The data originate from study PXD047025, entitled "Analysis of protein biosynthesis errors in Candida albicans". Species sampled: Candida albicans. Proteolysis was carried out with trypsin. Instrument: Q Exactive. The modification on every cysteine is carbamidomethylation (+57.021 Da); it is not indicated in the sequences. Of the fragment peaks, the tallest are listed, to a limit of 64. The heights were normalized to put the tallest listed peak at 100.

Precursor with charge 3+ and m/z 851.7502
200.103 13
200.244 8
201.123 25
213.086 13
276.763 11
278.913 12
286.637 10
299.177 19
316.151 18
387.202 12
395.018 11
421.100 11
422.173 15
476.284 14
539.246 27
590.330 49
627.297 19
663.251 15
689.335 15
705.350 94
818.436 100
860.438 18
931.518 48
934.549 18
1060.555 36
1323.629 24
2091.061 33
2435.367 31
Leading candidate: EVAQEYPDVSLDFELLDNTSLR (confidence 0.90)
Elemental formula: C112H173N27O41
Precursor error: +0.2 ppm
Matched intensity: 66%
Bonds covered: 6 of 21
Protein: Isocitrate dehydrogenase [NAD] subunit 2, mitochondrial (IDH2, A0A1D8PGS5)
Protein positions: 222-243
Neutral mass: 2552.229 Da
Fragment annotation: 200.103: int(AQ), 201.123: a2, 213.086: int(PD), 316.151: int(SLD), 476.284: y4, 539.246: b5-H2O, 590.330: y5, 627.297: int(PDVSLD), 705.350: y6, 818.436: y7, 860.438: y15-NH3^2, 931.518: y8, 1060.555: y9